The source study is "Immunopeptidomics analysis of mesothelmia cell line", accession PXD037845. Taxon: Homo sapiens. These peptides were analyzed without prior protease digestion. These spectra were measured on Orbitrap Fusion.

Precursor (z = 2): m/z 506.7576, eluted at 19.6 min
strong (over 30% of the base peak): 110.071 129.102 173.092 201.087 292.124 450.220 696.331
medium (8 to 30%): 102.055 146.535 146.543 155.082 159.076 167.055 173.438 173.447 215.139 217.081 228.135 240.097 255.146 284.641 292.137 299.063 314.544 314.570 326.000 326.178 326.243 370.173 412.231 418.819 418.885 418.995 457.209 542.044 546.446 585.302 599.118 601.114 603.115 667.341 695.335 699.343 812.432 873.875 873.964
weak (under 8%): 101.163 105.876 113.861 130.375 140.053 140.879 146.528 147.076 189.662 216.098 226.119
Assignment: AEINKSDHV
Match probability: 99%
Modified residues: none
Molecular formula: C42H69N13O16
Matched intensity: 27%
Bond coverage: 6 of 8
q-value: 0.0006
Order not shown by the fragments: A1-E2, H8-V9
Identified fragments: 173.092 -> a2, 110.071 -> H immonium, 201.087 -> b2, 812.432 -> y7, 585.302 -> y5, 699.343 -> y6, 255.146 -> y2, 102.055 -> E immonium, 457.209 -> y4, 370.173 -> y3, 284.641 -> y5-NH3^2